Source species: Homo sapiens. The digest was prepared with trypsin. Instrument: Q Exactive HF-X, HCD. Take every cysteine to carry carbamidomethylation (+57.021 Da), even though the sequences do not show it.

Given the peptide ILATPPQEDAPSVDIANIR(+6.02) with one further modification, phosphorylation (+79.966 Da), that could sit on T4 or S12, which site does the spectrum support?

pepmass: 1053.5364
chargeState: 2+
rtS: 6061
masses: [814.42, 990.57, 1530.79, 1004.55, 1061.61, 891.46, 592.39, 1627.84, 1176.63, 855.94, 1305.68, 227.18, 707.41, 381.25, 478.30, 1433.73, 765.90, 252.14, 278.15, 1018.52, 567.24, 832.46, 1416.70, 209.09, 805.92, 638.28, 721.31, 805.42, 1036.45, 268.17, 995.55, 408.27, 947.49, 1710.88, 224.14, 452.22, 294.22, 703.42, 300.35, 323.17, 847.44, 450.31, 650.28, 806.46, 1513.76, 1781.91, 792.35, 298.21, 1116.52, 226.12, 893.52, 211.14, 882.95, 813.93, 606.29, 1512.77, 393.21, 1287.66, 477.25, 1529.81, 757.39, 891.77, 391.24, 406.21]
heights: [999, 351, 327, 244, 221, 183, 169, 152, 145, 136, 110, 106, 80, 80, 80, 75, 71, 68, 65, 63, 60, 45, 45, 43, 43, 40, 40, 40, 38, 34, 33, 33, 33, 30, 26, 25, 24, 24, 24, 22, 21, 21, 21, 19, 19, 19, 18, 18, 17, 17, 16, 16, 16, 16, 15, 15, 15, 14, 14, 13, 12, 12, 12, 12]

The fragment evidence, y15 2+ at 814.42, y9 at 990.57 and y14 at 1530.79, agrees with T4 but not with S12. The modification is located at T4, i.e. ILAT(+79.97)PPQEDAPSVDIANIR(+6.02).

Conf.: 0.99
Assignments:
294.22: y2
408.27: y3
592.39: y5
707.41: y6
893.52: y8
990.57: y9
1061.61: y10
1176.63: y11
1305.68: y12
1433.73: y13
1530.79: y14
765.90: y14 2+
1627.84: y15
814.42: y15 2+
227.18: b2
298.21: b3
391.24: y3-NH3
1287.66: y12-H2O
1512.77: y14-H2O
1513.76: y14-NH3
805.42: y15-H2O 2+
1710.88: y16-H3PO4
855.94: y16-H3PO4 2+
1781.91: y17-H3PO4
891.46: y17-H3PO4 2+
381.25: b4-H3PO4
478.30: b5-H3PO4
703.42: b7-H3PO4
832.46: b8-H3PO4
947.49: b9-H3PO4
1018.52: b10-H3PO4
1416.70: b14-H3PO4
1004.55: precursor-H3PO4 2+
226.12: internal PQ
323.17: internal PPQ
452.22: internal PPQE
567.24: internal PPQED
638.28: internal PPQEDA
805.92: y15-H2O 2+ isotope